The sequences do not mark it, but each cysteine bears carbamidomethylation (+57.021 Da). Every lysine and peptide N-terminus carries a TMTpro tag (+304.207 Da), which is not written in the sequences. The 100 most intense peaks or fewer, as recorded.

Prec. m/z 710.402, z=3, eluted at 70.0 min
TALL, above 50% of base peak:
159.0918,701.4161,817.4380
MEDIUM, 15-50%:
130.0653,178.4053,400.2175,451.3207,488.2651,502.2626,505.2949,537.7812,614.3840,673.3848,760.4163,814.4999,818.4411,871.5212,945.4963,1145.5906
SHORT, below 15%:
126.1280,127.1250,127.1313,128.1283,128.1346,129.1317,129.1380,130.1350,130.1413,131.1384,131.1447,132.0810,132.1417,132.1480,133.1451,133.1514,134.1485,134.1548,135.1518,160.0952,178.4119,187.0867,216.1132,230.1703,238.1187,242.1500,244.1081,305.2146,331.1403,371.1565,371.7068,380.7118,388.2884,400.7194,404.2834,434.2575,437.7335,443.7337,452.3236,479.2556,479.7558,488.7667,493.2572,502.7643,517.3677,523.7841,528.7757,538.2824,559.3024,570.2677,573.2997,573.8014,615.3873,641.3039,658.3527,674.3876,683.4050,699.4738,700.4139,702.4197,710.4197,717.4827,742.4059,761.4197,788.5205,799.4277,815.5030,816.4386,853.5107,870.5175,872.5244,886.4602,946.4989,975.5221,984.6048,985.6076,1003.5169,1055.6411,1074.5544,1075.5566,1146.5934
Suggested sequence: EAPASGWAALGLSYK - 99%
Mods: only the fixed ones | Elemental formula: C86[13C]14H155N19[15N]4O27 | Theoretical neutral mass: 2128.1814 Da | Cleavages seen: 13 of 14 | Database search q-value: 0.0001 | Organism: Homo sapiens
Peak assignments: reporter ion at 126.1280 | reporter ion at 127.1250 | reporter ion at 127.1313 | reporter ion at 128.1283 | reporter ion at 128.1346 | reporter ion at 129.1317 | reporter ion at 129.1380 | reporter ion at 130.1350 | reporter ion at 130.1413 | reporter ion at 131.1384 | reporter ion at 131.1447 | reporter ion at 132.1417 | reporter ion at 132.1480 | reporter ion at 133.1451 | reporter ion at 133.1514 | reporter ion at 134.1485 | reporter ion at 134.1548 | reporter ion at 135.1518 | W immonium at 159.0918 | W immonium+i at 160.0952 | int. GW-CO at 216.1132 | int. ALG at 242.1500 | int. GW at 244.1081 | cleaved tag at 305.2146 | int. SGW at 331.1403 | b1 at 434.2575 | y1 at 451.3207 | y1+i at 452.3236 | b2 at 505.2949 | int. PASGWA at 570.2677 | y2 at 614.3840 | y2+i at 615.3873 | b4 at 673.3848 | b4+i at 674.3876 | y3-H2O at 683.4050 | y3 at 701.4161 | y3+i at 702.4197 | b5-H2O at 742.4059 | b5 at 760.4163 | b5+i at 761.4197 | b6-H2O at 799.4277 | y4 at 814.4999 | y4+i at 815.5030 | b6 at 817.4380 | b6+i at 818.4411 | y5-H2O at 853.5107 | y5 at 871.5212 | y5+i at 872.5244 | a7 at 975.5221 | y6 at 984.6048 | y6+i at 985.6076 | b7 at 1003.5169 | y7 at 1055.6411 | b8 at 1074.5544 | b8+i at 1075.5566 | b9 at 1145.5906 | b9+i at 1146.5934

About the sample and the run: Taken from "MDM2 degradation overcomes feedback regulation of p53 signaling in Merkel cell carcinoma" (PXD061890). Taxon: Homo sapiens. Digested with trypsin. Instrument: Orbitrap Fusion Lumos; fragmentation: HCD.